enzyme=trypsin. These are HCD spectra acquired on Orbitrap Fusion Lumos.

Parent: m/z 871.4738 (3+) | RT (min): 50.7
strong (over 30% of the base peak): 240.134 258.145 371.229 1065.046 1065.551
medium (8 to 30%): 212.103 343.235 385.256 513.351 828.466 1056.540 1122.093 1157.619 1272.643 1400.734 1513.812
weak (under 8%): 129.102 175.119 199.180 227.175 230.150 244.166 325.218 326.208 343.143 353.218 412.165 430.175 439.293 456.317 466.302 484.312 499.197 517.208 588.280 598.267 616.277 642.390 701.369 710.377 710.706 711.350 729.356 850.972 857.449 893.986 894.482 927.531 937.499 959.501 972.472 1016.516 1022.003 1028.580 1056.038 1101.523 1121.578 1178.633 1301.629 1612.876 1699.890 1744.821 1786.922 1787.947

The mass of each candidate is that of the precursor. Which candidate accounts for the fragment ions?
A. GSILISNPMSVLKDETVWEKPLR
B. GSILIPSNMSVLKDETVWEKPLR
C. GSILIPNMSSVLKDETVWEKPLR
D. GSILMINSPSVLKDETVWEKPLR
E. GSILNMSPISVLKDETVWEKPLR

Final answer: C, GSILIPNMSSVLKDETVWEKPLR. Matched fragment ions of the b and y series: 17 for A, 18 for B, 20 for C, 15 for D and 15 for E.

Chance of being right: 99%
Labelled peaks: y(1) = 175.119, IL-CO internal = 199.180, PN internal = 212.103, IL internal = 227.175, a(3) = 230.150, b(3)-H2O = 240.134, b(3) = 258.145, PNM internal = 343.143, b(4)-H2O = 353.218, b(4) = 371.229, y(3) = 385.256, PNMS internal = 430.175, a(5) = 456.317, b(5)-H2O = 466.302, b(5) = 484.312, y(4) = 513.351, y(5) = 642.390, y(6) = 828.466, y(15)++ = 893.986, y(15)++ isotope = 894.482, y(7) = 927.531, y(16)++ = 959.501, y(17)++ = 1016.516, y(8) = 1028.580, y(18)-H2O++ = 1056.038, y(18)-NH3++ = 1056.540, y(18)++ = 1065.046, y(18)++ isotope = 1065.551, y(19)++ = 1121.578, y(9) = 1157.619, y(10) = 1272.643, y(11) = 1400.734, y(12) = 1513.812, y(13) = 1612.876, y(14) = 1699.890, y(15) = 1786.922